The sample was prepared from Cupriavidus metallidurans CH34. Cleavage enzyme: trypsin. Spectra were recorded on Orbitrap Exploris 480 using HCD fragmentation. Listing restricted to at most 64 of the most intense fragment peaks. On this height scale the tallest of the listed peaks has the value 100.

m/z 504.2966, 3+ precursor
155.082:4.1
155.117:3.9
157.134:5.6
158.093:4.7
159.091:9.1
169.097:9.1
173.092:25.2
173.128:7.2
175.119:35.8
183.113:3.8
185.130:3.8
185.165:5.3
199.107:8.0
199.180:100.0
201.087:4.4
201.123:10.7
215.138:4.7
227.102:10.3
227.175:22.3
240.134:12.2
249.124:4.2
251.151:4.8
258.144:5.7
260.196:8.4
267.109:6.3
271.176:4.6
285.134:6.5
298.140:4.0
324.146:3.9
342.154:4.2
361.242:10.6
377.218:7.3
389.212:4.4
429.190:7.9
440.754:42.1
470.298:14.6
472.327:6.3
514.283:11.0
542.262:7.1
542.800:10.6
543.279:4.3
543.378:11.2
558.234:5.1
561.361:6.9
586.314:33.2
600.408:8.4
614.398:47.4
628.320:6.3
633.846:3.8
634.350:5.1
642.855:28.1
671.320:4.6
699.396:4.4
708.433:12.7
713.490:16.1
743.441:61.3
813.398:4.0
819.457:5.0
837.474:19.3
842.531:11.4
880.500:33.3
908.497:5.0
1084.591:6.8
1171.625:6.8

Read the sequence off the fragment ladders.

Neutral mass 1509.868 Da (precursor m/z 504.2966, 3+).

y series, reading in from the C-terminus, initial value water plus a proton (19.018):
y1 175.119: +156.101 = R
y ion 472.327: +297.208 = residues left unassigned
y ion 614.398: +142.071 = a gap consistent with A + A
y ion 743.441: +129.043 = E
y ion 880.500: +137.059 = H
y ion 1084.591: +204.091 = a gap that fits F + G (order open)
y ion 1171.625: +87.034 = S
MH+ exceeds the last y ion by 339.25, corresponding to residues left unassigned

Together the steps give <339.25>S<204.091>HE<142.071><297.208>R, with each open stretch written as its mass.

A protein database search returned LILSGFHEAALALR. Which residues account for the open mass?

- LIL: calculated 339.252, observed 339.25
- GF: calculated 204.090, observed 204.091
- AA: calculated 142.074, observed 142.071
- LAL: calculated 297.205, observed 297.208
The peptide's calculated mass is 1509.867 Da.

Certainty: confident, 99%
What each peak is: 157.13 [internal AL-CO]; 158.09 [y1-NH3]; 173.09 [internal EA-CO]; 173.13 [internal LS-CO]; 175.12 [y1]; 183.11 [internal LS-H2O]; 185.13 [internal AL]; 199.18 [a2]; 201.09 [internal EA]; 201.12 [internal LS]; 227.18 [b2]; 240.13 [internal LSG-H2O]; 258.14 [internal LSG]; 267.11 [internal HE]; 271.18 [y2-NH3]; 285.13 [internal FH]; 342.15 [internal GFH]; 429.19 [internal SGFH]; 440.75 [y8++]; 472.33 [y4]; 514.28 [y9++]; 542.80 [y10++]; 586.31 [y11++]; 614.40 [y6]; 633.85 [y12-H2O++]; 634.35 [y12-H2O++ iso1]; 642.86 [y12++]; 699.40 [y13++]; 743.44 [y7]; 880.50 [y8]; 1084.59 [y10]; 1171.63 [y11]